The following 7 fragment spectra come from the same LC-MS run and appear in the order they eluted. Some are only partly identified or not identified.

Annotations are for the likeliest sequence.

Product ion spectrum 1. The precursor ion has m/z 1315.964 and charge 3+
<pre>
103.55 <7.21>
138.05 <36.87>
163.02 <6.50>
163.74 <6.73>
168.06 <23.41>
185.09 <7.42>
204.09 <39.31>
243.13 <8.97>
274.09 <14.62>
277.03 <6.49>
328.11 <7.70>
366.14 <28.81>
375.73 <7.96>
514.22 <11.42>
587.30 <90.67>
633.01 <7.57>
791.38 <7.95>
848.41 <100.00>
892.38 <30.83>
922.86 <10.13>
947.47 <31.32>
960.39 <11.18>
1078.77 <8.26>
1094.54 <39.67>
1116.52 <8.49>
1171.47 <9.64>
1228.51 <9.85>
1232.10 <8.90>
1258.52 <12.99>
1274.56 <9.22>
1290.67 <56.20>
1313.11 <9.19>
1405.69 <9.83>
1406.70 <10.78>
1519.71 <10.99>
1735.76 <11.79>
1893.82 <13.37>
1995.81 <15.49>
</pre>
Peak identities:
- 587.30: y5
- 791.38: y7 +GF
- 848.41: y8 +G
- 947.47: y9 +V
- 1094.54: y10 +F
- 1290.67: y12 +PV
- 1405.69: y13 +D
- 243.13: b2 +IE
- 1116.52: y22-H2O²⁺
- 185.09: SP internal
- 328.11: PDD internal
- 1406.70: y13 isotope
Top hit: IELTVDGNQVEAQSPNPASTSADTNDPVFVGGFPDDLK as its M+1 isotope (prob. 60%)
Measured neutral mass: 3944.870 Da (M+1 peak)

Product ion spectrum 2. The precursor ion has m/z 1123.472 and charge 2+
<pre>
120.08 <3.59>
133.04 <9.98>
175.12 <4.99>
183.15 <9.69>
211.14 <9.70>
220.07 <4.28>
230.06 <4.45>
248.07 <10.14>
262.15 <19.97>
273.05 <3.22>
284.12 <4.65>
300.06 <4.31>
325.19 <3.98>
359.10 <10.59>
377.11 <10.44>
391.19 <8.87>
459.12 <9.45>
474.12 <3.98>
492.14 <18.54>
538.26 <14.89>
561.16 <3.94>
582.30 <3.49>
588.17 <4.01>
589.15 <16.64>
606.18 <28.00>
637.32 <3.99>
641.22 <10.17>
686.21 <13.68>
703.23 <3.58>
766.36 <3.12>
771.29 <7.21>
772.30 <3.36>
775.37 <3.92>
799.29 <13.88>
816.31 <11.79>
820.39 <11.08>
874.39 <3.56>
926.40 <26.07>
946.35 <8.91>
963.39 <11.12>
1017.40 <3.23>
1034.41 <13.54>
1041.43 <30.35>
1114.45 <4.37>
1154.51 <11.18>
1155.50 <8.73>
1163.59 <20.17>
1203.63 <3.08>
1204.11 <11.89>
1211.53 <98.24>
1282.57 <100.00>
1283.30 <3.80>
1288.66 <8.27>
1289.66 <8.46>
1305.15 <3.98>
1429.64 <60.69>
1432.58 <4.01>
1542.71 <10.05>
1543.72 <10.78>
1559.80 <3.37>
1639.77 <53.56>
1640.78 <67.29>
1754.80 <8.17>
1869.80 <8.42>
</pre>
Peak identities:
- 175.12: y1 +R
- 262.15: y2 +S
- 391.19: y3 +E
- 538.26: y4 +F
- 637.32: y5 +V
- 766.36: y6 +E
- 926.40: y7 +C[Carbamidomethyl]
- 1041.43: y8 +D
- 1154.51: y9 +I
- 1211.53: y10 +G
- 1282.57: y11 +A
- 1429.64: y12 +F
- 1542.71: y13 +L
- 1639.77: y14 +P
- 820.39: y14²⁺
- 248.07: b2 +C[Carbamidomethyl]S
- 377.11: b3 +E
- 492.14: b4 +D
- 606.18: b5 +N
- 703.23: b6 +P
- 816.31: b7 +L
- 963.39: b8 +F
- 1034.41: b9 +A
- 230.06: b2-H2O
- 359.10: b3-H2O
- 474.12: b4-H2O
- 588.17: b5-H2O
- 589.15: b5-NH3
- 686.21: b6-NH3
- 799.29: b7-NH3
- 946.35: b8-NH3
- 1017.40: b9-NH3
- 133.04: a1
- 220.07: a2
- 1114.45: precursor-NH3²⁺
- 183.15: PL-CO internal
- 211.14: PL internal
- 325.19: NPL internal
- 120.08: imm F
- 1543.72: y13 isotope
- 1640.78: y14 isotope
Top hit: C[Carbamidomethyl]SEDNPLFAGIDC[Carbamidomethyl]EVFESR as its M+1 isotope (prob. 90%)
Monoisotopic mass: 2243.9463 Da | Measured neutral mass: 2244.929 Da (M+1 peak)

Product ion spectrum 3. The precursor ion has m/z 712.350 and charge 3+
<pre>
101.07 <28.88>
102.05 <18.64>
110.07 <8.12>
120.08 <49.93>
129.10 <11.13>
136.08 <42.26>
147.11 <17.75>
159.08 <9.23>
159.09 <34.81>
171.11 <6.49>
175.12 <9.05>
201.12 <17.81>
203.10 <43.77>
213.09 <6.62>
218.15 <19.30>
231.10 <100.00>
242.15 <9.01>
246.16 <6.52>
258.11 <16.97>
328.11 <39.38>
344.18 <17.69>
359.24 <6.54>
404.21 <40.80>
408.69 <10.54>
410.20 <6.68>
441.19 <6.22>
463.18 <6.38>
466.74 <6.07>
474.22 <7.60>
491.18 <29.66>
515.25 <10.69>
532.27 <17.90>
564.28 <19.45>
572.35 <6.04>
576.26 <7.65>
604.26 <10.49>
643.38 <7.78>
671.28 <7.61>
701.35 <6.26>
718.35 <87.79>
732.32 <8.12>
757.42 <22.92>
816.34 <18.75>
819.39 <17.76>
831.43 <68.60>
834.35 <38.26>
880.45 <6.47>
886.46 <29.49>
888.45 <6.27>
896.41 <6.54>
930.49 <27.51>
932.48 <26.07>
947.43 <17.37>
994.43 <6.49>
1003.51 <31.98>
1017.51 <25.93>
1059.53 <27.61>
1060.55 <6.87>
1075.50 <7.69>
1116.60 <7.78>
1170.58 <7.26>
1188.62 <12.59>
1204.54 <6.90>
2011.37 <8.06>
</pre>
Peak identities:
- 147.11: y1 +K
- 218.15: y2 +A
- 404.21: y4 +GE
- 532.27: y5 +Q
- 718.35: y6 +W
- 831.43: y7 +I
- 930.49: y8 +V
- 231.10: b2 +TE
- 344.18: b3 +L
- 671.28: b6 +PDD
- 834.35: b7 +Y
- 947.43: b8 +I
- 1075.50: b9 +Q
- 1204.54: b10 +E
- 129.10: y1-H2O
- 201.12: y2-NH3
- 515.25: y5-NH3
- 1170.58: y10-NH3
- 213.09: b2-H2O
- 816.34: b7-H2O
- 203.10: a2
- 242.15: IQ internal
- 258.11: QE internal
- 328.11: PDD internal
- 441.19: LPDD internal
- 491.18: PDDY internal
- 604.26: PDDYI internal
- 732.32: PDDYIQ internal
- 101.07: imm Q
- 102.05: imm E
- 136.08: imm Y
- 159.09: imm W
Top hit: TELPDDYIQEVIWQGEAK as its M+1 isotope (prob. 90%)
Monoisotopic mass: 2133.0266 Da | Measured neutral mass: 2134.028 Da (M+1 peak)

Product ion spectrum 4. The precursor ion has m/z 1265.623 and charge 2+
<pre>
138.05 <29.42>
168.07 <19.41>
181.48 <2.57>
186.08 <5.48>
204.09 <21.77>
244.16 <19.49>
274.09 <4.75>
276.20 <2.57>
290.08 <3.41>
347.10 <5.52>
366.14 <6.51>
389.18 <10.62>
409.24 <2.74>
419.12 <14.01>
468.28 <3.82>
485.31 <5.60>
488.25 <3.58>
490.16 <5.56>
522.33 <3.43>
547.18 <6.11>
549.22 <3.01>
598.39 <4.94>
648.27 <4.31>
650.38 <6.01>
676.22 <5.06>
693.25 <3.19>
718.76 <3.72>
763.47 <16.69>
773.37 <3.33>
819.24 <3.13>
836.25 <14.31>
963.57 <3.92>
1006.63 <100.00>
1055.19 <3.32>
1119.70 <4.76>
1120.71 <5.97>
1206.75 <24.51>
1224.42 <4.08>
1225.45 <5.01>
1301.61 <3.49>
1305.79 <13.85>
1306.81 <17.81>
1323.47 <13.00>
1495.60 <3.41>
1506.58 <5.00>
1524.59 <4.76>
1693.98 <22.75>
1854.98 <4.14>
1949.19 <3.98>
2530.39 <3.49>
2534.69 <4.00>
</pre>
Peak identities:
- 244.16: y2 +PK
- 485.31: y4 +QL
- 598.39: y5 +I
- 1006.63: y9
- 1119.70: y10 +L
- 1206.75: y11 +S
- 1305.79: y12 +V
- 1693.98: y15 +PYQ
- 290.08: b2 +C[Carbamidomethyl]E
- 419.12: b3 +E
- 490.16: b4 +A
- 547.18: b5 +G
- 676.22: b6 +E
- 836.25: b7 +C[Carbamidomethyl]
- 1224.42: b10 +PYQ
- 1323.47: b11 +V
- 468.28: y4-NH3
- 1506.58: b13-NH3
- 347.10: GEC[Carbamidomethyl] internal
- 389.18: PYQ internal
- 409.24: PPLT internal
- 488.25: PYQV internal
- 650.38: PPLTIQ internal
- 1120.71: y10 isotope
Top hit: C[Carbamidomethyl]EEAGEC[Carbamidomethyl]PYQVSLPPLTIQLPK as its M+1 isotope (prob. 90%)
Monoisotopic mass: 2528.2291 Da | Measured neutral mass: 2529.231 Da (M+1 peak)

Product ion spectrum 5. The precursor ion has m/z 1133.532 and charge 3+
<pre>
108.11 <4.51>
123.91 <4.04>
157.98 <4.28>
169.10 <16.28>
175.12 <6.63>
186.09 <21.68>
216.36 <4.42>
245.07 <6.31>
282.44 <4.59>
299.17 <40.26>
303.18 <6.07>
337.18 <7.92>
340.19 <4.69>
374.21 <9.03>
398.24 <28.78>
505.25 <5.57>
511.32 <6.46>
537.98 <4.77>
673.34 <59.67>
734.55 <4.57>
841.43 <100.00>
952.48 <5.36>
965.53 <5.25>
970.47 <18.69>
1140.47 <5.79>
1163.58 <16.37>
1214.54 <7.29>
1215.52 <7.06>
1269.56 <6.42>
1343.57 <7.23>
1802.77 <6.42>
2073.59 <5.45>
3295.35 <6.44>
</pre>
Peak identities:
- 175.12: y1 +R
- 303.18: y2 +Q
- 374.21: y3 +A
- 505.25: y4 +M
- 673.34: y6 +PA
- 337.18: y6²⁺
- 841.43: y8 +PA
- 970.47: y9 +E
- 1214.54: y11 +DE
- 1343.57: y12 +E
- 186.09: b2 +AN
- 299.17: b3 +I
- 398.24: b4 +V
- 511.32: b5 +I
- 965.53: b9
- 952.48: y9-H2O
- 169.10: PA internal
- 245.07: DE internal
Top hit: ANIVIDPLELQSTAMDDLDEDEEPAPAMAQR as its M+1 isotope (prob. 90%)
Monoisotopic mass: 3396.5701 Da | Measured neutral mass: 3397.574 Da (M+1 peak)

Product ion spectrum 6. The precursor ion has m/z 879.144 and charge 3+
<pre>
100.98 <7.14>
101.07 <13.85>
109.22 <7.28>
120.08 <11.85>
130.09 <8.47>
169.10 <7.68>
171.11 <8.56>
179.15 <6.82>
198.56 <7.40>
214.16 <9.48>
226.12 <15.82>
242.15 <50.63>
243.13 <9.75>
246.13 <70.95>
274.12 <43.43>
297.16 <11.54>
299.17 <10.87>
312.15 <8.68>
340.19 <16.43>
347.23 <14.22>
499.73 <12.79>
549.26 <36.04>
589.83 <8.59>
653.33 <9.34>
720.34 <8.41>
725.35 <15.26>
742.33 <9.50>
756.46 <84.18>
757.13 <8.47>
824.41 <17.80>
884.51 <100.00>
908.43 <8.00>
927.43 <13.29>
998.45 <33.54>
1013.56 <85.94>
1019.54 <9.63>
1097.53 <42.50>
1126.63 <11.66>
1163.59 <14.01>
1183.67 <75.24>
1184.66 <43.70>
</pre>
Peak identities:
- 347.23: y3 +SIK
- 756.46: y7
- 884.51: y9 +GA
- 1013.56: y10 +E
- 1126.63: y11 +I
- 1183.67: y12 +G
- 274.12: b2 +C[Carbamidomethyl]L
- 927.43: b8
- 998.45: b9 +A
- 1097.53: b10 +V
- 130.09: y1-NH3
- 246.13: a2
- 169.10: AP internal
- 171.11: AV internal
- 214.16: LQ-CO internal
- 226.12: PQ internal
- 242.15: LQ internal
- 243.13: LE internal
- 297.16: APQ internal
- 299.17: QAV internal
- 340.19: PLE internal
- 101.07: imm Q
Top hit: C[Carbamidomethyl]LPLEEGQAVLQLGIEGAPQALSIK as its M+1 isotope (prob. 90%)
Monoisotopic mass: 2633.4098 Da | Measured neutral mass: 2634.410 Da (M+1 peak)

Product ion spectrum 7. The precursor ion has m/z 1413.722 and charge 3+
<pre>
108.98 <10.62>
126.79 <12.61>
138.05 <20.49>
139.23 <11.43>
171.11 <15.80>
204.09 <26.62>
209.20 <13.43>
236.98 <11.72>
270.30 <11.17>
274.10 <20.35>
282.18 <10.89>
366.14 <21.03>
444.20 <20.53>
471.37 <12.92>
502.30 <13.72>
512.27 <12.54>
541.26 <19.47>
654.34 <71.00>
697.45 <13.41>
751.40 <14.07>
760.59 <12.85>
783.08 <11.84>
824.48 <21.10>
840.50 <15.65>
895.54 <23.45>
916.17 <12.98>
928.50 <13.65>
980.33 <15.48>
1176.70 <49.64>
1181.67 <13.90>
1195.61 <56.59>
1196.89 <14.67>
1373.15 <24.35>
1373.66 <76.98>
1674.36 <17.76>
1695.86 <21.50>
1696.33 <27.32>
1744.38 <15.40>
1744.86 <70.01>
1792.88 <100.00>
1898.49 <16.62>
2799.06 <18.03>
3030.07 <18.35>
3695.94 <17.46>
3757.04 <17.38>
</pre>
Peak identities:
- 824.48: y7
- 895.54: y8 +A
- 1176.70: y11 +PAI
- 1373.15: y25²⁺
- 1696.33: y31²⁺
- 1744.86: y32²⁺ +P
- 1898.49: y35²⁺ +PLP
- 171.11: b2 +AV
- 444.20: b5 +SAD
- 541.26: b6 +P
- 654.34: b7 +L
- 751.40: b8 +P
- 274.10: SAD internal
- 282.18: PAI internal
- 502.30: PLPPP internal
- 1373.66: y25²⁺ isotope
Top hit: AVSADPLPPPPLPLQ[Deamidated]PPFGPDFYSSDTEEPAIAPDLKPVR (prob. 35%); alternatively AVSADPLPPPPLPLQPPFGPDFYSSDTEEPAIAPDLKPVR as its M+1 isotope (prob. 25%)
Measured neutral mass: 4238.144 Da

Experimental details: The material is from Homo sapiens. Recorded for this sample: fraction: 03. Peptides were generated by digestion with trypsin. Peptides were fragmented with HCD.